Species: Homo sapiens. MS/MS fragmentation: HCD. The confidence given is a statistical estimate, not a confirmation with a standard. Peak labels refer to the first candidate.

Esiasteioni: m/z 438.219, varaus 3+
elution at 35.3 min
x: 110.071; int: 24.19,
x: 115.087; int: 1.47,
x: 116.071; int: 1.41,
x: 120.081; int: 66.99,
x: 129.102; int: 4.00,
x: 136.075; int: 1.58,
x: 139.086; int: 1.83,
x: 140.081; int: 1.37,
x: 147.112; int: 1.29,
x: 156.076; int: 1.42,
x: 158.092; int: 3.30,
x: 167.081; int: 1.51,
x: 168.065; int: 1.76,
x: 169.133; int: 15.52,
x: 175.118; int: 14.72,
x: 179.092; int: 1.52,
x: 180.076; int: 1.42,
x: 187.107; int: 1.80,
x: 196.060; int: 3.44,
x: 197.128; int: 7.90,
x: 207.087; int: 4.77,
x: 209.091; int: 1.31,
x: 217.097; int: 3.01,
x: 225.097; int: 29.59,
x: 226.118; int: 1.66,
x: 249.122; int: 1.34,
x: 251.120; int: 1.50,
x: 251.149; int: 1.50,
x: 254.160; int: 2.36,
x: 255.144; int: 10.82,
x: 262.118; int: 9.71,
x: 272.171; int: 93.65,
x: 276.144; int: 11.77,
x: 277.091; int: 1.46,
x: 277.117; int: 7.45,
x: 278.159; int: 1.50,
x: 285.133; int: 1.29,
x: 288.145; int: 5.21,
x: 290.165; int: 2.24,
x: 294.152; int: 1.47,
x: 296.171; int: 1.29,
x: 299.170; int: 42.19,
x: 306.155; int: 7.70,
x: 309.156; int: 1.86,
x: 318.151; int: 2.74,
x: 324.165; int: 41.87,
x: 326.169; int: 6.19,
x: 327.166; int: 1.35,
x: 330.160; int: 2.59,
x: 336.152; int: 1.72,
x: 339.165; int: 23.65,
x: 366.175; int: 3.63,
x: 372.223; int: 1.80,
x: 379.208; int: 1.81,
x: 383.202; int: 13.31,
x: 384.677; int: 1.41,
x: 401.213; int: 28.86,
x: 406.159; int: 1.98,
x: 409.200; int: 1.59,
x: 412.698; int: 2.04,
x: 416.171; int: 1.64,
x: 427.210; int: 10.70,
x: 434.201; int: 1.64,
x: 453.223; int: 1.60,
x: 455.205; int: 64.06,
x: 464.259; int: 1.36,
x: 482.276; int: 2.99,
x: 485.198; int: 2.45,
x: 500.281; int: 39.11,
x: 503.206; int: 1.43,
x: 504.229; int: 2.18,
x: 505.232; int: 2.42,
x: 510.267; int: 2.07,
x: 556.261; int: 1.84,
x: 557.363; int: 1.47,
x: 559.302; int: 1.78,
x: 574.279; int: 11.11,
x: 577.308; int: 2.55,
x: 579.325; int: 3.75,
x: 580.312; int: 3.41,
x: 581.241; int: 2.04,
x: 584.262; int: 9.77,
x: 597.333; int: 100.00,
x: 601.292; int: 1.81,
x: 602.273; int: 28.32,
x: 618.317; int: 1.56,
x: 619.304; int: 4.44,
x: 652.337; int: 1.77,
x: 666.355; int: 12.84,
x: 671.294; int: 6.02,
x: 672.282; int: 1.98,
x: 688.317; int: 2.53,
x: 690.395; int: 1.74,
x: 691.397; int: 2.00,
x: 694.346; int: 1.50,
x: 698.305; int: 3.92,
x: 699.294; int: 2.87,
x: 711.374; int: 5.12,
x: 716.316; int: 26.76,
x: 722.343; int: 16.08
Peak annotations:
| m/z | ion |
|---|---|
| 175.118 | y1 |
| 272.171 | y2 |
| 401.213 | y3 |
| 500.281 | y4 |
| 597.333 | y5 |
| 299.170 | y5^2 |
| 711.374 | y6 |
| 225.097 | b2 |
| 324.165 | b3 |
| 455.205 | b4 |
| 602.273 | b5 |
| 716.316 | b6 |
| 158.092 | y1-17 |
| 254.160 | y2-18 |
| 255.144 | y2-17 |
| 383.202 | y3-18 |
| 579.325 | y5-18 |
| 580.312 | y5-17 |
| 290.165 | y5-18^2 |
| 694.346 | y6-17 |
| 207.087 | b2-18 |
| 306.155 | b3-18 |
| 584.262 | b5-18 |
| 698.305 | b6-18 |
| 699.294 | b6-17 |
| 296.171 | a3 |
| 427.210 | a4 |
| 574.279 | a5 |
| 688.317 | a6 |
| 169.133 | internal-PV-28 |
| 187.107 | internal-SV |
| 197.128 | internal-PV |
| 262.118 | internal-FN |
| 326.169 | internal-PVE |
| 110.071 | H immonium |
| 120.081 | F immonium |
Peptide call: HSVMFNPVEPR - very strong
Modified residues: none
Molecular formula: C58H89N17O16S
Matched intensity: 79%
Neutral mass: 1311.635 Da